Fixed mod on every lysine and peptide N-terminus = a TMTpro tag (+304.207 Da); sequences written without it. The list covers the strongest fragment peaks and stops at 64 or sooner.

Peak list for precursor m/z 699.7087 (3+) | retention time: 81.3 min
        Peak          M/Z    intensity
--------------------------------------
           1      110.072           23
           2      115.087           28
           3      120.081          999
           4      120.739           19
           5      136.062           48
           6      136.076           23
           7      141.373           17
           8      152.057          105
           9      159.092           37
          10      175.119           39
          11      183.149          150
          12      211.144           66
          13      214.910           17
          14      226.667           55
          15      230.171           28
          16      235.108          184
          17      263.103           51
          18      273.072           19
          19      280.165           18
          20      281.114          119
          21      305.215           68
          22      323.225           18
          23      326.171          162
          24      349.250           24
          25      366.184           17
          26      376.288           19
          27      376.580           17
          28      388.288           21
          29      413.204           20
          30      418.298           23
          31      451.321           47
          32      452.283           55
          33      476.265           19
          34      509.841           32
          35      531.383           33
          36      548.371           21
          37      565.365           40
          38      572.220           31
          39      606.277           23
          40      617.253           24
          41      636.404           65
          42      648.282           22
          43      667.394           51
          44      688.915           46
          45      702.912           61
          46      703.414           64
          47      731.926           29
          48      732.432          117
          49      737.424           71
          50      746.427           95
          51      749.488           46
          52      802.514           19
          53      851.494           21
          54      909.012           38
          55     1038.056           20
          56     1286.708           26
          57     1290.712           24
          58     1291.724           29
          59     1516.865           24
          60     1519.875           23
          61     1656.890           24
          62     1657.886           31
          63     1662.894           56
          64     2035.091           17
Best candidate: FLALLREEGASPLDFD (0.99)
Modifications: only the fixed ones; Formula: C90[13C]7H150N20[15N]2O29; Precursor mass error: -3.4 ppm; Matched intensity: 61%; Bonds covered: 10 of 15; Species: Homo sapiens; Neutral mass: 2096.104 Da
Explained peaks:
| m/z | ion |
|---|---|
| 120.081 | F immonium |
| 183.149 | PL-CO internal |
| 211.144 | PL internal |
| 263.103 | y2-H2O |
| 281.114 | y2 |
| 305.215 | tag ion |
| 326.171 | PLD internal |
| 413.204 | SPLD internal |
| 452.283 | b1 |
| 509.841 | b6++ |
| 565.365 | b2 |
| 606.277 | y5 |
| 636.404 | b3 |
| 667.394 | b9++ |
| 702.912 | b10++ |
| 703.414 | b10++ M+1 |
| 737.424 | b11-H2O++ |
| 746.427 | b11++ |
| 749.488 | b4 |
| 851.494 | b13++ |
| 909.012 | b14++ |

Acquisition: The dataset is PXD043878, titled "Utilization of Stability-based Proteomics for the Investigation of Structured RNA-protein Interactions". This sample is of Homo sapiens origin. Sample details: strain: LNCaP; material: nuclear lysate. Proteins were proteolysed with trypsin. Run on Orbitrap Exploris 480, fragmented with HCD.